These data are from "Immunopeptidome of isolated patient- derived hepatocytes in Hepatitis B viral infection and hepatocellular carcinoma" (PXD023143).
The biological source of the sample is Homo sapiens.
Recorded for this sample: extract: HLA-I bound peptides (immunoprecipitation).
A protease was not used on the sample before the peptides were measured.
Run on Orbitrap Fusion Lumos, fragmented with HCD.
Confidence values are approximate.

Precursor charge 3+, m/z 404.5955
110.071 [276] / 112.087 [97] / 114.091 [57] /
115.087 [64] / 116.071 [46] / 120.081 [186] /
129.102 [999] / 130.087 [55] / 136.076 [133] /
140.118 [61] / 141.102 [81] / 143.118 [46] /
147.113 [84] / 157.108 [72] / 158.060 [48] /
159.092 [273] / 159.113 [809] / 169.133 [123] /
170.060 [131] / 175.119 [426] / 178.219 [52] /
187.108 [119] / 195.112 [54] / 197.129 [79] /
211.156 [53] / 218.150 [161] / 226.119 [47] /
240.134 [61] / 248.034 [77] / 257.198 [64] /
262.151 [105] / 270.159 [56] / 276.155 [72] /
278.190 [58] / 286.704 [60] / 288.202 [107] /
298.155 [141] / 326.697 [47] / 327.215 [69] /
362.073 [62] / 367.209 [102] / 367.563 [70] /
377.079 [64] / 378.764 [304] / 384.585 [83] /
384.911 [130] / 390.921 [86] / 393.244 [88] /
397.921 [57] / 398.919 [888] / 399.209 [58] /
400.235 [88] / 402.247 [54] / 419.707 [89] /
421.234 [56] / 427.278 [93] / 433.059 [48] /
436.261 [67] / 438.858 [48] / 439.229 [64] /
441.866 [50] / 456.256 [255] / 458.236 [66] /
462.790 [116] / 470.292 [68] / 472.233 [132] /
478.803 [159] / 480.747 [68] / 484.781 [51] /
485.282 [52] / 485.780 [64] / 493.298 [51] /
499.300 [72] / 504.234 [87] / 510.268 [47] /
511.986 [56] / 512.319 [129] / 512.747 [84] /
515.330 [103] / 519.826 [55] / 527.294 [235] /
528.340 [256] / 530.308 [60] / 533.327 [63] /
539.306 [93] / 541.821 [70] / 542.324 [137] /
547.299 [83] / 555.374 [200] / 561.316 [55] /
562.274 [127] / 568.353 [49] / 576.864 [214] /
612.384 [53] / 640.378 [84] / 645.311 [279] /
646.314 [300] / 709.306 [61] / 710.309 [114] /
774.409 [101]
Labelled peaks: 112.087 is Imm-R-NH3, 120.081 is b2-NH3 2+, 157.108 is y1-H2O, 175.119 is y1, 278.190 is y4-NH3 2+, 286.704 is y4 2+, 288.202 is y2, 327.215 is b3, 378.764 is y6 2+, 398.919 is prec-NH3 3+, 427.278 is y3-NH3, 439.229 is b4-NH3, 456.256 is b4, 462.790 is b8 2+, 470.292 is y8-NH3 2+, 478.803 is y8 2+, 499.300 is a5, 510.268 is b5-NH3, 519.826 is y9-NH3 2+, 527.294 is b5, 528.340 is y9 2+, 555.374 is y4-NH3, 612.384 is a6, 640.378 is b6
Potential peptides:
* RVAEALKRLR, 0.99
Molecular formula: C52H98N20O13 | Calculated monoisotopic mass: 1210.7622 Da | Mass error: +2.0 ppm | Cleavages seen: 8 of 9 | Protein: Arginine vasopressin-induced protein 1 (AVPI1, Q5T686) | Location: 66-75 | Residues the ladder does not order: K7-R8